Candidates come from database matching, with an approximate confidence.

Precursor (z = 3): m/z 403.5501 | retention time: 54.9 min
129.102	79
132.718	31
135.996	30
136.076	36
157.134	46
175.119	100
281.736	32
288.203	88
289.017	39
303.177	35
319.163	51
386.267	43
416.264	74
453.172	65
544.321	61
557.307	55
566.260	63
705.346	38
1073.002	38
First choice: DHEALVQLQR, 99%
Error: -2.0 ppm; Matched intensity: 40%; Bonds covered: 6 of 9; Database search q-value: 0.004; Protein match: Coiled-coil domain-containing protein 88B (Ccdc88b, Q4QRL3); Protein positions: 1082-1091; Species: Mus musculus; Observed mass: 1207.628 Da; Order not shown by the fragments: D1-A4
Identified fragments:
129.102	79 unknown
132.718	31 unknown
135.996	30 unknown
136.076	36 unknown
157.134	46 unknown
175.119	100 y1
281.736	32 unknown
288.203	88 unknown
289.017	39 unknown
303.177	35 y2
319.163	51 unknown
386.267	43 unknown
416.264	74 y3
453.172	65 b4
544.321	61 y4
557.307	55 unknown
566.260	63 b5
705.346	38 unknown
1073.002	38 unknown

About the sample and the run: Sampled organism(s): Mus musculus. Proteins were cut into peptides with trypsin. Spectra were recorded on Orbitrap Exploris 480 using HCD fragmentation.